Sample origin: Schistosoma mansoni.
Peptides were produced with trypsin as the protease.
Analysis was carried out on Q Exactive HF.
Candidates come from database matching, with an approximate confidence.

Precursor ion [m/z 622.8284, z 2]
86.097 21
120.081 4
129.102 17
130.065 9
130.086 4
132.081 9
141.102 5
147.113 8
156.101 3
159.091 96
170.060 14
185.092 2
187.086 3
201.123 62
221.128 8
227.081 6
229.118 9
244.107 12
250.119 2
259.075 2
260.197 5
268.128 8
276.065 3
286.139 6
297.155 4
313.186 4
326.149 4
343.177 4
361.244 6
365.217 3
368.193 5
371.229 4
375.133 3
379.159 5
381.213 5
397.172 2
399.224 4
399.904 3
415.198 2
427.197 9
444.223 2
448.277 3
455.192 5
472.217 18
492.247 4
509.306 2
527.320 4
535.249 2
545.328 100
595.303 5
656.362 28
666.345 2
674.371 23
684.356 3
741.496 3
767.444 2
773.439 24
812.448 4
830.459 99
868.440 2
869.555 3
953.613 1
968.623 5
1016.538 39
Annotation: y1 +K 147.113; y2 +I 260.197; y3 +T 361.244; y4 +S 448.277; y5 +P 545.328; y6 +E 674.371; y7 +V 773.439; y8 +G 830.459; y9 +W 1016.538; b2 +DI 229.118; b3 +W 415.198; b4 +G 472.217; y1-H2O 129.102; y1-NH3 130.086; y5-H2O 527.320; y6-H2O 656.362; y8-H2O 812.448; a2 201.123; a4 444.223; internal PS 185.092; internal WG 244.107; internal GVE-H2O 268.128; internal GVE 286.139; internal WGV 343.177; internal PSTI 399.224; immonium L/I 86.097; immonium W 159.091
What it could be:
  DIWGVEPSTIK (99%)
PTMs: none
Molecular formula: C57H89N13O18
Mass error: -2.1 ppm
Intensity explained: 80%
Bonds covered: 9 of 10
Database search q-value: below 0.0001
Protein: Alpha-1,4 glucan phosphorylase (A0A3Q0KNL7)
Taxon: Schistosoma mansoni
Precursor neutral mass: 1243.642 Da